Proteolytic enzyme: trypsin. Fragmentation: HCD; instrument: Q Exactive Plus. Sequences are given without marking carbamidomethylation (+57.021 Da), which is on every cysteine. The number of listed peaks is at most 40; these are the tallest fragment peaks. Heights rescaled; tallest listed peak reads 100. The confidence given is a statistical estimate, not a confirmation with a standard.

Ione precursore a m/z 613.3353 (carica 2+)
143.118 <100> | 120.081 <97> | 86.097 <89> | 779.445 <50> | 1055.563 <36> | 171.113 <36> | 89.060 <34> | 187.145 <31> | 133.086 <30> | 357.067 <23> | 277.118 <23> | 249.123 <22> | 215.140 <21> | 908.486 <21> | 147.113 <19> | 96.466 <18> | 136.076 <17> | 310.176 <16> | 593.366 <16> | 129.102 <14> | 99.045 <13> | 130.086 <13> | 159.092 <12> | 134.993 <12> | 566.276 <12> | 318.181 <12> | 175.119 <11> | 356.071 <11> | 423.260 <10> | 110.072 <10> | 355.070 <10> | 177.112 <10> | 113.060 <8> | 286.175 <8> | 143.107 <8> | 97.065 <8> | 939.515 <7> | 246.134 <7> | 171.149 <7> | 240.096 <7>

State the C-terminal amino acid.
The residue is lysine (K).

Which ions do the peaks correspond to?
{"y1 +K": 147.113, "y2 +Y": 310.176, "y3 +L": 423.260, "y5 +GL": 593.366, "y6 +W": 779.445, "y7 +E": 908.486, "y8 +F": 1055.563, "b2 +GI": 171.113, "b3 +F": 318.181, "y1-H2O": 129.102, "y1-NH3": 130.086, "a2": 143.118, "int(FE-CO)": 249.123, "int(FE)": 277.118, "imm(L/I)": 86.097, "imm(F)": 120.081, "imm(Y)": 136.076, "imm(W)": 159.092}

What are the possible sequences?
GIFEWGLLYK - confident

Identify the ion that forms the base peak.
m/z 143.118 = a2; the first 2 residues (GI), charge 1+, minus CO.